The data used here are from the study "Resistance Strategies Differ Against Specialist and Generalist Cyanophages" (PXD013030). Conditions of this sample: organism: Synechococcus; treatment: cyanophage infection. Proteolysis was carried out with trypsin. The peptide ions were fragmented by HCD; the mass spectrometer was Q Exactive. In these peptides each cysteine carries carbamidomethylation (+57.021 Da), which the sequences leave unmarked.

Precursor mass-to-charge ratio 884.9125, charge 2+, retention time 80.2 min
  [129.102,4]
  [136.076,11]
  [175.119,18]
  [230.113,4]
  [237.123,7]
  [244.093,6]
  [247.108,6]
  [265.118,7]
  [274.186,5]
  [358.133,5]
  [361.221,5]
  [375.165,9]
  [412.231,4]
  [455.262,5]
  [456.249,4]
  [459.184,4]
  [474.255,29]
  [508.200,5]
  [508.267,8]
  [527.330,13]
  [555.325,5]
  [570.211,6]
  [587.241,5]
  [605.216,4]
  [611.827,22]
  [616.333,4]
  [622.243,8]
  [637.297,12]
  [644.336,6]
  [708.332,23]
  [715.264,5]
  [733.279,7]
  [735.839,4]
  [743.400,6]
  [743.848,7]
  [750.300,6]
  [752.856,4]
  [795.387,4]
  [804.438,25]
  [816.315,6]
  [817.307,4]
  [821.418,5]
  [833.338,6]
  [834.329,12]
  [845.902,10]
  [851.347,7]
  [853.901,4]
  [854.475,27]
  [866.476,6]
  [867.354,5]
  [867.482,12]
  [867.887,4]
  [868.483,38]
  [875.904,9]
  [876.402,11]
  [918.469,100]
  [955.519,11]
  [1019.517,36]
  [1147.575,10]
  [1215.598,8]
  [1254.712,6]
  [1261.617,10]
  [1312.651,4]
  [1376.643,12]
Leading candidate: YTQDNQTPIAEM[Oxidation]SVR
Estimated confidence: very high
PTMs: oxidation on M12
Calculated mass: 1767.8098 Da
Error: +0.4 ppm
Cleavages seen: 12 of 14
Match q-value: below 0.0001
Fragment ions: 918.47 [y8], 1019.52 [y9], 854.48 [y8-CH4SO], 708.33 [y6], 175.12 [y1], 834.33 [b7-NH3], 637.30 [y5], 1376.64 [y12], 136.08 [imm. Y], 876.40 [precursor-NH3++], 955.52 [y9-CH4SO], 1261.62 [y11], 1147.58 [y10], 375.17 [b3-H2O], 875.90 [precursor-H2O++], 622.24 [b5], 733.28 [b6-NH3], 743.85 [y13-H2O++], 237.12 [a2], 851.35 [b7], 265.12 [b2], 244.09 [int(QD)], 644.34 [y6-CH4SO], 833.34 [b7-H2O], 750.30 [b6], 247.11 [b2-H2O], 508.20 [b4], 358.13 [int(QDN)], 361.22 [y3], 821.42 [y7], 274.19 [y2], 605.22 [b5-NH3], 459.18 [int(TQDN)], 1312.65 [y12-CH4SO], 230.11 [int(TQ)], 752.86 [y13++]